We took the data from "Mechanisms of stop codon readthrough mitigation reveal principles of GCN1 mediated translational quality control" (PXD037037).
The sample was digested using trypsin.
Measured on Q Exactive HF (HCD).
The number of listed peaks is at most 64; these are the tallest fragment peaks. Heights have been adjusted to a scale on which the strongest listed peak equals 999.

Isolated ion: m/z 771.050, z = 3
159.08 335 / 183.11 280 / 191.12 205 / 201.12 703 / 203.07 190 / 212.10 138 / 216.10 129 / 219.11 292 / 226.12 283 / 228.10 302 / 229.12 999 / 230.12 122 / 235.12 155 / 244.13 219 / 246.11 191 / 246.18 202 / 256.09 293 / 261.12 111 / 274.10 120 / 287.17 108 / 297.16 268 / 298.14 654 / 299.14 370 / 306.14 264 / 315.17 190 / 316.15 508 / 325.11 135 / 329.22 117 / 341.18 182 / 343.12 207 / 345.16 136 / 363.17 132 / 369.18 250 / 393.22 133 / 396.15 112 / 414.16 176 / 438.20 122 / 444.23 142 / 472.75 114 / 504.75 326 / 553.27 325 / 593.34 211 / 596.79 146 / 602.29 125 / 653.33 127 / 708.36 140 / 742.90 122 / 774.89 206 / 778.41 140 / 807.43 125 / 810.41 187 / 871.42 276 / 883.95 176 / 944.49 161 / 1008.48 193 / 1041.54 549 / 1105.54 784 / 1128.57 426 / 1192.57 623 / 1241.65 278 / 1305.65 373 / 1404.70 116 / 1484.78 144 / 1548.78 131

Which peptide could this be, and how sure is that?
LDSASAFAGSVISPHYDSLM[Oxidation]VK (confidence 0.99)

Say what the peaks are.
159.08 -> int(SA), 191.12 -> int(AF-CO), 201.12 -> a2, 203.07 -> int(DS), 216.10 -> int(AGS), 219.11 -> int(AF), 226.12 -> int(GSV-H2O), 228.10 -> int(SAS-H2O), 229.12 -> b2, 235.12 -> int(PH), 244.13 -> int(GSV), 246.11 -> int(SAS), 246.18 -> y2, 256.09 -> int(DSA-H2O), 274.10 -> int(DSA), 298.14 -> b3-H2O, 306.14 -> int(SAF), 315.17 -> int(AGSV), 316.15 -> b3, 329.22 -> y3-CH4SO, 363.17 -> int(FAGS), 369.18 -> b4-H2O, 393.22 -> y3, 472.75 -> y8-CH4SO++, 504.75 -> y8++, 553.27 -> y9++, 593.34 -> y5, 596.79 -> y10++, 653.33 -> y11++, 708.36 -> y6, 774.89 -> y14++, 778.41 -> y15-CH4SO++, 807.43 -> y7-CH4SO, 810.41 -> y15++, 871.42 -> y7, 883.95 -> y16++, 944.49 -> y8-CH4SO, 1008.48 -> y8, 1041.54 -> y9-CH4SO, 1105.54 -> y9, 1128.57 -> y10-CH4SO, 1192.57 -> y10, 1241.65 -> y11-CH4SO, 1305.65 -> y11, 1484.78 -> y14-CH4SO, 1548.78 -> y14